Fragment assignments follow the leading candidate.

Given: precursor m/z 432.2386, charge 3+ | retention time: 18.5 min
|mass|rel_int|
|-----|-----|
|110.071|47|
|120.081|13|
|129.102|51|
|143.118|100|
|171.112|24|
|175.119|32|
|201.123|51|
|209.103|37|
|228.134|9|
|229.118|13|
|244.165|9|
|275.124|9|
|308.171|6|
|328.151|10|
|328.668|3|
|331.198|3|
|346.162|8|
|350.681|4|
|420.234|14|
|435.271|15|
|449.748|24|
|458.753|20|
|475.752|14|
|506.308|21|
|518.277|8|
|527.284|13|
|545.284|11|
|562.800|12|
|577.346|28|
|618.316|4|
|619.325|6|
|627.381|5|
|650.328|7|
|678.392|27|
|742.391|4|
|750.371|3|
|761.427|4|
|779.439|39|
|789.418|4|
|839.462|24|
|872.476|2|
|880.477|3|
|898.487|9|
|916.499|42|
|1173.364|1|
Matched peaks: [(143.118, "a2"), (110.071, "immonium H"), (916.499, "y8"), (779.439, "y7"), (209.103, "int. AH"), (175.119, "y1"), (577.346, "y5"), (678.392, "y6"), (449.748, "y8-H2O^2+"), (171.112, "b2"), (506.308, "y4"), (458.753, "y8^2+"), (435.271, "y3"), (527.284, "y9^2+"), (120.081, "immonium F"), (562.800, "y10^2+"), (898.487, "y8-H2O"), (275.124, "int. HH"), (518.277, "y9-H2O^2+"), (346.162, "int. AHH"), (308.171, "int. VAH"), (761.427, "y7-H2O"), (350.681, "b7-H2O^2+")]
Likeliest peptide: AVAHHTTAAFIR
Match confidence: 99%
PTMs: none
Formula: C58H91N19O15
Precursor error: -0.2 ppm
Share of listed intensity explained: 68%
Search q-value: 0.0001
Protein: 26S proteasome regulatory subunit 6B (PSMC4, P43686)
Location: 218-229
Protein's organism: Homo sapiens
Order taken from the database: A1-V2, F10-I11

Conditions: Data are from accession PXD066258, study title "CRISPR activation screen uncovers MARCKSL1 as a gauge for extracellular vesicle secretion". organism=Homo sapiens. The study asks how cells balance plasma membrane budding and late endosome fusion in extracellular vesicle release, following up a CRISPRa screen that identified MARCKSL1 as a regulator of CD63 surface display. These runs are gel bands from TurboID proximity biotinylation pull-downs used to find MARCKSL1 interaction partners in human cells. The protein sample was treated with trypsin for digestion. How were the ions fragmented? By HCD.